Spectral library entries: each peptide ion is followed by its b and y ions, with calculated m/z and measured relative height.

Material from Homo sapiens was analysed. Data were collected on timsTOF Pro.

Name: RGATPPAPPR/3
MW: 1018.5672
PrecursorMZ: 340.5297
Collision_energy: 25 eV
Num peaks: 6
272.172 55 y2
368.211 100 y7 2+
369.224 53 y3
386.215 52 b4
440.262 93 y4
537.314 64 y5

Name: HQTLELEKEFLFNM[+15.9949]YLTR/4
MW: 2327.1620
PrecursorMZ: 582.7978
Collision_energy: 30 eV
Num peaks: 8
367.172 40 b3
389.251 65 y3
480.257 69 b4
552.314 100 y4
554.785 90 b9 2+
609.299 85 b5
699.349 64 y5
813.392 40 y6

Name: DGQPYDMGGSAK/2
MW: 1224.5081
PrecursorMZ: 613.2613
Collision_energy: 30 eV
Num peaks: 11
301.114 47 b3
305.182 50 y3
362.203 45 y4
398.167 63 b4
419.225 65 y5
550.265 39 y6
561.230 56 b5
665.292 54 y7
828.356 12 y8
925.408 100 y9
1110.488 20 y11

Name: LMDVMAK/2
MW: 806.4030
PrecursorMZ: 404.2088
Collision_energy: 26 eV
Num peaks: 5
218.150 42 y2
349.190 65 y3
448.259 64 y4
563.286 100 y5
694.326 56 y6

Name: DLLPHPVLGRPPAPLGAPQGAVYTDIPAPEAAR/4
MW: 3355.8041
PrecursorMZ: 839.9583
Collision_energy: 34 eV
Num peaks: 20
317.193 23 y3
356.193 51 y7 2+
446.236 28 y4
543.289 15 y5
576.314 2 b5
602.304 12 y11 2+
614.326 13 y6
711.378 100 y7
824.462 11 y8
851.494 14 b17 2+
939.489 18 y9
964.049 18 b19 2+
992.560 19 b20 2+
997.521 2 y20 2+
1028.078 20 b21 2+
1040.537 18 y10
1077.613 15 b22 2+
1159.144 7 b23 2+
1203.600 2 y11
1267.182 6 b25 2+

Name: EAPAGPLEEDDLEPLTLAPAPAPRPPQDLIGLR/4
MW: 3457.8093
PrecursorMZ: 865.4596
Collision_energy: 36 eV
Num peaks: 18
298.140 29 b3
426.198 33 b5
571.393 21 y5
631.372 30 y11 2+
636.335 39 b7
715.417 11 y13 2+
750.936 25 y14 2+
765.378 26 b8
799.462 100 y15 2+
814.478 4 y7
834.981 56 y16 2+
891.523 19 y17 2+
942.047 24 y18 2+
1008.584 22 y9
1009.447 23 b10
1047.115 19 y20 2+
1237.558 20 b12
1366.601 20 b13

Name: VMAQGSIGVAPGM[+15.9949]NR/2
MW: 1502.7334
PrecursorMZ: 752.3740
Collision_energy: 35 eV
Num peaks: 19
231.116 32 b2
302.153 62 b3
430.212 48 b4
487.233 55 b5
574.265 44 b6
590.271 48 y5
661.309 42 y6
687.349 69 b7
744.371 100 b8
760.377 61 y7
817.398 93 y8
843.439 59 b9
914.476 44 b10
930.483 19 y9
1011.529 13 b11
1017.515 38 y10
1074.536 44 y11
1202.595 54 y12
1273.632 33 y13

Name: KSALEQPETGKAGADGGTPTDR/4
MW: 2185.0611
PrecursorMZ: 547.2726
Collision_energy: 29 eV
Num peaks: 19
244.627 100 y4 2+
391.194 55 y3
400.255 51 b4
488.246 83 y4
529.298 35 b5
585.312 36 b11 2+
589.294 60 y5
601.792 48 y13 2+
646.315 36 y6
652.315 57 y14 2+
657.357 86 b6
703.337 68 y7
716.837 67 y15 2+
765.363 61 y16 2+
799.394 51 b17 2+
829.392 35 y17 2+
883.452 64 b8
946.422 39 y10
1017.460 37 y11

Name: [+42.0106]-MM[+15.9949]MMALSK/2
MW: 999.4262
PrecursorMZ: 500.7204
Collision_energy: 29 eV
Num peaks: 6
347.229 55 y3
418.266 86 y4
452.134 100 b3
549.307 36 y5
680.347 82 y6
827.382 25 y7

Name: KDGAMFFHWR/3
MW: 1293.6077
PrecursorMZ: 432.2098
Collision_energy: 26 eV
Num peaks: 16
244.129 25 b2
323.166 39 y4 2+
361.198 41 y2
372.188 10 b4
462.221 17 y6 2+
497.739 28 y7 2+
498.257 100 y3
503.228 39 b5
526.250 26 y8 2+
583.764 26 y9 2+
645.326 71 y4
650.297 27 b6
792.394 27 y5
923.435 20 y6
934.424 8 b8
994.472 16 y7

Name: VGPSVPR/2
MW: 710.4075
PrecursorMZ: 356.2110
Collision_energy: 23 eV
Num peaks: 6
272.172 53 y2
371.240 73 y3
440.250 18 b5
458.272 100 y4
555.325 39 y5
612.346 73 y6

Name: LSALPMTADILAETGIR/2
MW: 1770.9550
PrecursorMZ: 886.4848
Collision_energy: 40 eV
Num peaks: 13
201.123 65 b2
272.160 87 b3
385.245 45 b4
446.272 41 y4
575.315 36 y5
646.352 92 y6
759.436 100 y7
872.520 36 y8
900.450 8 b9
1013.534 56 b10
1058.584 42 y10
1159.632 65 y11
1387.725 29 y13